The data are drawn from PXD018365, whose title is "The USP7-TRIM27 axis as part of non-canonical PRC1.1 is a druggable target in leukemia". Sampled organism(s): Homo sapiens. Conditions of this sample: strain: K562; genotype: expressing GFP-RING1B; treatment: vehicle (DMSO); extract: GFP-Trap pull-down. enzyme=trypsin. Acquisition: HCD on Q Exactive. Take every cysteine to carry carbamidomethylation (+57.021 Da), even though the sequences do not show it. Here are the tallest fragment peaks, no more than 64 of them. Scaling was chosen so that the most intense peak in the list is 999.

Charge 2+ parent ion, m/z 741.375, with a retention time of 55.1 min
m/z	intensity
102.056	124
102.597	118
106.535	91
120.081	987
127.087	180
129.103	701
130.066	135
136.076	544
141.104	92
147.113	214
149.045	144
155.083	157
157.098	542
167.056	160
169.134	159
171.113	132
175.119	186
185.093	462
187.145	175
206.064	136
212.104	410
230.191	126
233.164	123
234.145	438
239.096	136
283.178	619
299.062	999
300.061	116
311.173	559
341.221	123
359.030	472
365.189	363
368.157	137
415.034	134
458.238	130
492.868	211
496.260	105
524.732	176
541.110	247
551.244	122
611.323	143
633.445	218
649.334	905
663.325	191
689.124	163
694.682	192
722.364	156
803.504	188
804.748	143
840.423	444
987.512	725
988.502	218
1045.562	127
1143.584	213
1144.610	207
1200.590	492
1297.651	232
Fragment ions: y1 (147.113) | y2 (234.145) | y3 (365.189) | y5 (611.323) | y7 (840.423) | y8 (987.512) | y10 (1143.584) | y11 (1200.590) | y12 (1297.651) | y12(2+) (649.334) | b2 (185.093) | y1-18 (129.103) | y6-17 (722.364) | a2 (157.098) | int. PGG (212.104) | int. PGGV (311.173) | int. PGGVF (458.238) | F immonium (120.081)
Candidate sequences:
  PSPGGVFTQFVMSK | 0.99
Theoretical neutral mass: 1480.7384 Da; Explained intensity: 50%; Bonds covered: 9 of 13; Protein: MAX gene-associated protein (MGA, Q8IWI9); Location: 1532-1545; Taxon: Homo sapiens